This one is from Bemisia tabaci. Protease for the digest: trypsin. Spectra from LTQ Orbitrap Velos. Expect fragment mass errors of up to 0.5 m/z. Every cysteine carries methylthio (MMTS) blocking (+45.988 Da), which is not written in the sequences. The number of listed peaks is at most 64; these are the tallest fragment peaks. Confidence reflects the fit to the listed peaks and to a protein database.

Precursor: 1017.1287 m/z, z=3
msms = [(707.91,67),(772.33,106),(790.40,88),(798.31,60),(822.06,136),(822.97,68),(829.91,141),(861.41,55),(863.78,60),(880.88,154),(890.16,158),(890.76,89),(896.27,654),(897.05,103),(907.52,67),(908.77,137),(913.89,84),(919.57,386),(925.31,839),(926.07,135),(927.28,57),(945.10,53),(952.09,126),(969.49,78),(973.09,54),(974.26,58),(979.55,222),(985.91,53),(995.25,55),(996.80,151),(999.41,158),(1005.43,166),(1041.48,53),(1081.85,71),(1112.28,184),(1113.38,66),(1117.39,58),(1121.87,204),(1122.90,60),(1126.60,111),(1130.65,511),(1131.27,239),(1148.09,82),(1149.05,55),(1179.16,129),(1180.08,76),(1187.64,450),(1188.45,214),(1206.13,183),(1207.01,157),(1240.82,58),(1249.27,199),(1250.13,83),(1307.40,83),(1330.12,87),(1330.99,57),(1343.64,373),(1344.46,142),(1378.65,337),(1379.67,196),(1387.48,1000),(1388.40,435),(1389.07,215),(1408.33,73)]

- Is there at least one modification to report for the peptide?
  Modifications to report: none.

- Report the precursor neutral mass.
  3048.364 Da, where the mass equals 3 times (m/z − 1.00728).

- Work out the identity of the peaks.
  798.31,y6
1112.28,y8
829.91,y13^2
880.88,y14^2
908.77,y15^2
1130.65,y19^2
1187.64,y20^2
1343.64,y23^2
896.27,y23^3
925.31,y24^3
979.55,y25^3
790.40,b7
822.06,b15^2
969.49,b18^2
1126.60,b20^2
1330.12,b23^2
772.33,b7-H2O
1387.48,y24^2 or b24^2
1113.38,y8 M+1

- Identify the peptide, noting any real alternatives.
  IYSPSKNPMQSGTHNTGHWQMEFDTR
Confidence in the match: firm
Could also be: nothing close

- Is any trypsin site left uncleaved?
  Missed cleavage count: 1; located after K6.

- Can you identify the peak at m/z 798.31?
  m/z 798.31: y6, the last 6 residues (MEFDTR), charge 1+.

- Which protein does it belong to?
  NADH dehydrogenase [ubiquinone] iron-sulfur protein 4, mitochondrial (BEMITA_LOCUS2985, A0A9P0A5F4), residues 89 to 114.

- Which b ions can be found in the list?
  b7, b15, b18, b20 and b23.